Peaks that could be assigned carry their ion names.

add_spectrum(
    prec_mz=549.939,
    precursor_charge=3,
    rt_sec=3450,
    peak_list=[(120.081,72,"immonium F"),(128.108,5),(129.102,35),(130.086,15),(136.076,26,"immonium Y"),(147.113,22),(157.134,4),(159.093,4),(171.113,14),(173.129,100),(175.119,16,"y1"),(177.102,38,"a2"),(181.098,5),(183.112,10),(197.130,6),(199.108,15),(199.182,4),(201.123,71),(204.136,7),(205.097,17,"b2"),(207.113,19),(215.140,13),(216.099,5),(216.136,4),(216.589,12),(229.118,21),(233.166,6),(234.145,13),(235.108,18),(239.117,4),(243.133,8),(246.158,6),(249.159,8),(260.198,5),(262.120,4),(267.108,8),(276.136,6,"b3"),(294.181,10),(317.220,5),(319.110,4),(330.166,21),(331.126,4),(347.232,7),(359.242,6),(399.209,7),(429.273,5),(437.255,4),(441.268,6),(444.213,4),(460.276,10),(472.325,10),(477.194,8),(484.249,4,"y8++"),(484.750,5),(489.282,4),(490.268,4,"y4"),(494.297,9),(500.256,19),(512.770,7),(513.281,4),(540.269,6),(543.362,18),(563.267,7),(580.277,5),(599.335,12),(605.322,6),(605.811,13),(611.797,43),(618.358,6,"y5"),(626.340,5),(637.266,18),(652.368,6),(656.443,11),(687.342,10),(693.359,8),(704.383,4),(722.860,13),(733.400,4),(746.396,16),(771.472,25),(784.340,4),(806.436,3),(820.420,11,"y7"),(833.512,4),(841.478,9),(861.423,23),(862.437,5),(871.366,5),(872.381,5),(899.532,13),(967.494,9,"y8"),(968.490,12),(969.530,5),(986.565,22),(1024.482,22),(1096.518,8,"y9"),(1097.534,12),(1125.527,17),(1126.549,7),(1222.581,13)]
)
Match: GFAYIEFSDKESVR
ID confidence: almost certain
Mods: none; Calculated mass: 1646.7940 Da; Intensity explained: 17%; Cleavages seen: 8 of 13; Observed mass: 1646.795 Da; Residues the ladder does not order: G1-F2, Y4-I5, S8-D9, E11-V13

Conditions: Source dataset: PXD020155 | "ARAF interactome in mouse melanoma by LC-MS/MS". The sample was obtained from Mus musculus. Experimental condition: strain: NRAS-mutated mouse melanoma cells; material: cultured melanoma cells; medium: HAM F-12 with 10% fetal bovine serum; extract: anti-ARAF immunoprecipitation, on-bead tryptic digest. The proteins were cleaved with trypsin. These are HCD spectra acquired on Q Exactive HF-X.